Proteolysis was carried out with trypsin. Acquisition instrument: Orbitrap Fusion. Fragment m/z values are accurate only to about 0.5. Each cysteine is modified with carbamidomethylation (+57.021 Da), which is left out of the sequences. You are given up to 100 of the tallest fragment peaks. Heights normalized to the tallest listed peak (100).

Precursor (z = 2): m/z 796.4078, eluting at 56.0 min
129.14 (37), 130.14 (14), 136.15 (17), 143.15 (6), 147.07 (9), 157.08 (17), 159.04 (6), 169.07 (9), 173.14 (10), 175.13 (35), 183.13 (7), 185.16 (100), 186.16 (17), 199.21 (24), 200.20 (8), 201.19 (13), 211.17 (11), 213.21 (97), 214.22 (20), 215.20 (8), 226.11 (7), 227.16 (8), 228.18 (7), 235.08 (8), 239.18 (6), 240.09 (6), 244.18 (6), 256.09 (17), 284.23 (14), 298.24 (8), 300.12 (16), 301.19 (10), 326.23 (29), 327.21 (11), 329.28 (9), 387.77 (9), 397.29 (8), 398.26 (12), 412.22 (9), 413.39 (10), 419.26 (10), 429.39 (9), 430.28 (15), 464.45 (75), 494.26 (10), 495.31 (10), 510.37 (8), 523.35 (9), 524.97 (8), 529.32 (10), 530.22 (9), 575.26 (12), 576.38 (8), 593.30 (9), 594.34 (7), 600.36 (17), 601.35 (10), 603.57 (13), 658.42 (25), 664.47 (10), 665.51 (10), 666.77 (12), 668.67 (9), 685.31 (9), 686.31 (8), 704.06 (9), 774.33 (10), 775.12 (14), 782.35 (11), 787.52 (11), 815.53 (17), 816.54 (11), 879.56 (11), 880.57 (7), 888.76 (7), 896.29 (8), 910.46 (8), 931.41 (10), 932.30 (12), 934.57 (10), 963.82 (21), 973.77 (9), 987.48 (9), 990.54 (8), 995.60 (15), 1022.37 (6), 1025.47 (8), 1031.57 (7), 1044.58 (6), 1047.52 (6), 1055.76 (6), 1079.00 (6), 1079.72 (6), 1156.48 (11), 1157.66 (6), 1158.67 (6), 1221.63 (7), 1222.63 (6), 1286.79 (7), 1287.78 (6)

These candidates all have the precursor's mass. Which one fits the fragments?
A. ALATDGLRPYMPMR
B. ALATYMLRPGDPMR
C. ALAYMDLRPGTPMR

Candidate C.

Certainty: near certain, 99%
Ion assignments:
136.15	imm Y
157.08	a2 or y1-H2O
175.13	y1
185.16	b2
239.18	b3-NH3
256.09	b3
419.26	b4
464.45	y8^2
658.42	y6
665.51	b6
787.52	parent-H2O^2
910.46	y8-NH3
934.57	b8
1031.57	b9
1286.79	b12
1287.78	b12 M+1